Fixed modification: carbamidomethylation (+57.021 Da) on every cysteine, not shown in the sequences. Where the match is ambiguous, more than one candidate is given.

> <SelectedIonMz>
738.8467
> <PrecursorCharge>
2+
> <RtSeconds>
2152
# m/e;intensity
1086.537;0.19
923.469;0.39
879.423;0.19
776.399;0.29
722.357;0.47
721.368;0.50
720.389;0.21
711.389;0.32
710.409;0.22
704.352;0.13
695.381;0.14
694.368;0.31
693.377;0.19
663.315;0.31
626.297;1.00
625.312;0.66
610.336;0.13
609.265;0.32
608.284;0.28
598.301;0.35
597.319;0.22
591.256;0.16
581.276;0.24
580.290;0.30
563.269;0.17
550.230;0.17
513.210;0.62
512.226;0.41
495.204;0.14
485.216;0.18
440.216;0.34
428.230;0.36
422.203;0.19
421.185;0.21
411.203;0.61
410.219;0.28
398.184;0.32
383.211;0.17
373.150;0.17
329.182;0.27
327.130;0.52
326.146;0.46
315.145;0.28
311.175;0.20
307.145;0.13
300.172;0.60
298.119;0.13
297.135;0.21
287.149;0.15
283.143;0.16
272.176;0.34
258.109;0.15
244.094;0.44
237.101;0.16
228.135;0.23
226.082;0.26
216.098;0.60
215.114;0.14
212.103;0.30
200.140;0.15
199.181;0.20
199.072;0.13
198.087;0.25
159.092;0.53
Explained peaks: 307.145 -> y2; 421.185 -> y3; 550.230 -> y4; 663.315 -> y5; 776.399 -> y6; 923.469 -> y7; 1086.537 -> y8; 244.094 -> b2; 226.082 -> b2-H2O; 373.150 -> b3-H2O; 216.098 -> a2
First choice: ENFYFLLENCK
ID confidence: 0.99
Next best: none in contention
PTMs: only the fixed ones
Molecular formula: C68H97N15O20S
Backbone bonds with an ion: 8 of 10
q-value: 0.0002
Order not fixed by the main ion series: E1-N2, C10-K11

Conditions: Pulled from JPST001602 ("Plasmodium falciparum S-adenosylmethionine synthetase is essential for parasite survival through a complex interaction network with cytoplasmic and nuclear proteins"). Recorded for this sample: organism: Plasmodium falciparum; strain: NF54; extract: streptavidin pull-down of biotinylated proteins; method: nanoLC-MS/MS Orbitrap Exploris 480 DDA positive mode. Digest: trypsin. Tandem mass spectra were obtained by HCD.